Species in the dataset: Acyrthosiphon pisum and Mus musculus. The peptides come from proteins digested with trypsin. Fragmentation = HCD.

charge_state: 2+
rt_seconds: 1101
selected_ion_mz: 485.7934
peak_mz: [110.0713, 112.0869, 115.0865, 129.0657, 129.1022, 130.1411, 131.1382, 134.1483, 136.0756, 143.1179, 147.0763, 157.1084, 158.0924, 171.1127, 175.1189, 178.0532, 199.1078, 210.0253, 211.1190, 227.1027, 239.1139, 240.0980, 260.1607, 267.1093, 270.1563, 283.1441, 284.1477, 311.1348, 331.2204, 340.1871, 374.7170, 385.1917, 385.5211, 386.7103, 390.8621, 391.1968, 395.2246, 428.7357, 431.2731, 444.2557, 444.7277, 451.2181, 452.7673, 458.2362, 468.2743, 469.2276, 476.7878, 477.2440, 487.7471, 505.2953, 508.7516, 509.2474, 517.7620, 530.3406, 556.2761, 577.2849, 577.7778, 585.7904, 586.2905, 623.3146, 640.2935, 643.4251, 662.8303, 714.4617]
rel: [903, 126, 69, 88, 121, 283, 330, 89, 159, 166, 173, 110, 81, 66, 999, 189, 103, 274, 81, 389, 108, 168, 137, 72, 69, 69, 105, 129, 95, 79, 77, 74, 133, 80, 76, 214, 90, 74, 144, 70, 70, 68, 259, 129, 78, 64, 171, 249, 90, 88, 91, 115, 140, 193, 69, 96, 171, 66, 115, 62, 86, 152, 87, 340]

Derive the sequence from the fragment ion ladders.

The neutral mass is 969.572 Da for the 2+ precursor at m/z 485.7934.

y series, read from the C-terminus, starting from water plus a proton (19.018):
y1 175.1189: +156.1011 = R
y3 431.2731: +256.1542 = a gap, perhaps K + Q
y4 530.3406: +99.0675 = V
y5 643.4251: +113.0845 = L/I
y6 714.4617: +71.0366 = A
From: last y ion; to: whole peptide (MH+); difference: 256.12 = possibly Q + Q

These steps get as far as <gap 256.12>ALV<gap 256.1542>R, leaving the gaps open. L stands for leucine or isoleucine, which have the same mass.

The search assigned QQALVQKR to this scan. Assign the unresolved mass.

256.12 = QQ (calculated 256.117)
256.1542 = QK (calculated 256.154)
Peptide mass: 969.572 Da (calculated).

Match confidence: almost certain
What each peak is: 112.0869 -> imm. R-NH3, 157.1084 -> y1-H2O, 158.0924 -> y1-NH3, 175.1189 -> y1, 239.1139 -> b2-H2O, 240.0980 -> b2-NH3, 311.1348 -> b3-NH3, 431.2731 -> y3, 476.7878 -> precursor-H2O 2+, 530.3406 -> y4, 643.4251 -> y5, 714.4617 -> y6